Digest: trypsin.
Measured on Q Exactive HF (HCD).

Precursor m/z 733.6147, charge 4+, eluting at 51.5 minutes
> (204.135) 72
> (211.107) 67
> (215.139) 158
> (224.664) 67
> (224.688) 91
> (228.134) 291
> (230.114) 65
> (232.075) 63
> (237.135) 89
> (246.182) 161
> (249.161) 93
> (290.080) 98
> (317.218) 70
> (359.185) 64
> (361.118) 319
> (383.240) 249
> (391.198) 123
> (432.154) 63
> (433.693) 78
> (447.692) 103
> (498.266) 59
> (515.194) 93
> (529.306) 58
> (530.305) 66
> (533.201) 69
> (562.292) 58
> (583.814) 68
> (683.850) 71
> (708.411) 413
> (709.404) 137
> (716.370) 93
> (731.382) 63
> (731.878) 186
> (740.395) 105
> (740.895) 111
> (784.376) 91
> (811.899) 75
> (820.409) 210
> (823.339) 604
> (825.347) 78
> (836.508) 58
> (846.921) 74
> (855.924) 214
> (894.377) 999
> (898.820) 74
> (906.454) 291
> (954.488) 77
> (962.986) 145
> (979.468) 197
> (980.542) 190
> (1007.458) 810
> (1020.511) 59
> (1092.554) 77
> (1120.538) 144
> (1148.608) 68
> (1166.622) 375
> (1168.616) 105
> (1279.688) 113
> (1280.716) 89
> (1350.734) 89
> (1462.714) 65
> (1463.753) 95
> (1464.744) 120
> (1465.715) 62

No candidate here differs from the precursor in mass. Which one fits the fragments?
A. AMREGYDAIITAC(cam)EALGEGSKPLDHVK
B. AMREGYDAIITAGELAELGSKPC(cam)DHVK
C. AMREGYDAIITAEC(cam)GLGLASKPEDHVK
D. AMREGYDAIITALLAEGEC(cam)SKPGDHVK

Select A (AMREGYDAIITAC(cam)EALGEGSKPLDHVK). Matched ions (b and y): 21 for A, 13 for B, 14 for C and 13 for D.

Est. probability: 99%
Fragment assignments:
894.377  b8
1007.458  b9
823.339  b7
708.411  y6
1166.622  y11
361.118  AC(cam)E internal
906.454  y17++
383.240  y3
855.924  y16++
820.409  y15++
979.468  a9
980.542  y9
731.878  y14-NH3++
246.182  y2
215.139  IT internal
962.986  y18++
1120.538  b10
1279.688  y12
740.895  y14++ 13C
740.395  y14++
447.692  b8++
290.080  C(cam)E internal
1350.734  y13
237.135  HV internal
1092.554  y10-NH3
954.488  y18-NH3++
811.899  y15-NH3++
846.921  y16-H2O++
1148.608  y11-H2O
583.814  y11++
359.185  b3
731.382  y14-H2O++
432.154  AC(cam)EA internal
232.075  AC(cam) internal
498.266  y4
836.508  y7